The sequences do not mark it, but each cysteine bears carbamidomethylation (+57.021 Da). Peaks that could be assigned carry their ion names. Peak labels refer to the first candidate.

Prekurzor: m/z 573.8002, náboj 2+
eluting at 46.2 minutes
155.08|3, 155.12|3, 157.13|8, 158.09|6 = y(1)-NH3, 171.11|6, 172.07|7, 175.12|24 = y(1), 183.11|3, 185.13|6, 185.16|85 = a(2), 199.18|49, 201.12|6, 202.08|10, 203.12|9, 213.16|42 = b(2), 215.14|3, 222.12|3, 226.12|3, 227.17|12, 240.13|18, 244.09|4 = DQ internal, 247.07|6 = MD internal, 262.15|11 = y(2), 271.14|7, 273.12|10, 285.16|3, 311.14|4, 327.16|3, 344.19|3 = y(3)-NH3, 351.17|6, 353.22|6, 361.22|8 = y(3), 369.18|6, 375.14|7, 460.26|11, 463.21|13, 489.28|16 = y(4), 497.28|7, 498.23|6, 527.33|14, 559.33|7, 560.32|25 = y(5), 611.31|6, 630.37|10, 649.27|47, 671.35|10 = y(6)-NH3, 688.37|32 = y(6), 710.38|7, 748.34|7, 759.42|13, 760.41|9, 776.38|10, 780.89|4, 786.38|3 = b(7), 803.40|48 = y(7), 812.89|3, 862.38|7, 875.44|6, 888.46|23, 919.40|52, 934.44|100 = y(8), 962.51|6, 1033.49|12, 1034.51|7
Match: LVMDQAQVSR
Match confidence: firm, 99%
Other possibilities: nothing close
Modified residues: none; Calculated mass: 1145.5863 Da; Precursor mass error: -0.4 ppm; Share of listed intensity explained: 46%

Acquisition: The digestion used trypsin. Spectra were acquired by HCD fragmentation; the instrument was Q Exactive.